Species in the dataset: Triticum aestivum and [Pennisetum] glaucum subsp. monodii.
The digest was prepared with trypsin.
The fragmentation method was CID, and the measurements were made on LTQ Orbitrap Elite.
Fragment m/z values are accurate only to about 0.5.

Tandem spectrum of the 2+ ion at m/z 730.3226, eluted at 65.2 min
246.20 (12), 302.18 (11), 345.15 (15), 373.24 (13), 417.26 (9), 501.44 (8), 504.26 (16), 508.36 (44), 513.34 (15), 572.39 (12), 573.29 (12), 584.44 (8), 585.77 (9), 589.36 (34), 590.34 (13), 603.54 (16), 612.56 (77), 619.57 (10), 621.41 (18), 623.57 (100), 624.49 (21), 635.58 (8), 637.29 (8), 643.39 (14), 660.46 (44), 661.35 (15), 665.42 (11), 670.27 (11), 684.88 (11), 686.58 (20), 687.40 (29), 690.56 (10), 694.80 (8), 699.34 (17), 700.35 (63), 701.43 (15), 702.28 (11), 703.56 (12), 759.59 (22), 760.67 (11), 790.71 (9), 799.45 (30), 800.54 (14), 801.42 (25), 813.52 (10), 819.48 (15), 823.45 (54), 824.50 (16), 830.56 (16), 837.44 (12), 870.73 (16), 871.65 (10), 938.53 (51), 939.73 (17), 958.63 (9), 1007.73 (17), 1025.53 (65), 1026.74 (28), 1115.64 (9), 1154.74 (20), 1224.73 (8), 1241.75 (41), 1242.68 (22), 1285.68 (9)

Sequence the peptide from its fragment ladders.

Precursor m/z 730.3226 at 2+ works out to 1458.631 Da neutral mass.

y series, C-terminal residue first, counted from water plus a proton (19.018):
y2 246.20: +227.18 = tentatively A + R, or K/Q + V, or L/I + N, order unknown
y3 345.15: +98.95 = V
y4 508.36: +163.21 = Y
y5 623.57: +115.21 = D
y7 823.45: +199.88 = tentatively A + E, or C + P, or L/I + S, or T + V, order unknown
y8 938.53: +115.08 = D
y9 1025.53: +87.00 = S
y10 1154.74: +129.21 = E
y11 1241.75: +87.01 = S
The whole peptide (MH+) lies 217.89 above the last y ion, matching tentatively A + F, or A + M(+15.99), or C + D, or M + S, order unknown

b series, reading in from the N-terminus, initial value a proton (1.007):
b ion 637.29: +636.28 = a gap that this step does not resolve
b ion 837.44: +200.15 = tentatively A + E, or C + P, or L/I + S, or T + V, order unknown
b ion 1285.68: +448.24 = a gap that this step does not resolve
Final b -> MH+ less water: 155.95 = R

Between the cleavages of b 1285.68 and y 246.20, by the precursor mass: 71.23 = A

What the steps support is <217.89>SESD<200.15>DYVAR; they leave the rest open.

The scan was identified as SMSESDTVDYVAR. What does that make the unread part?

Gap 217.89 -> SM (218.073)
Gap 200.15 -> TV (200.116)
Peptide mass: 1458.630 Da (calculated).

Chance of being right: 0.99
What each peak is: 246.20 [y2], 345.15 [y3], 417.26 [b4-H2O], 504.26 [b5-H2O], 508.36 [y4], 513.34 [y9 2+], 612.56 [y11-H2O 2+], 621.41 [y11 2+], 623.57 [y5], 624.49 [y5 13C], 637.29 [b6], 819.48 [b8-H2O], 823.45 [y7], 824.50 [y7 13C], 837.44 [b8], 938.53 [y8], 1025.53 [y9], 1154.74 [y10], 1241.75 [y11], 1242.68 [y11 13C], 1285.68 [b12]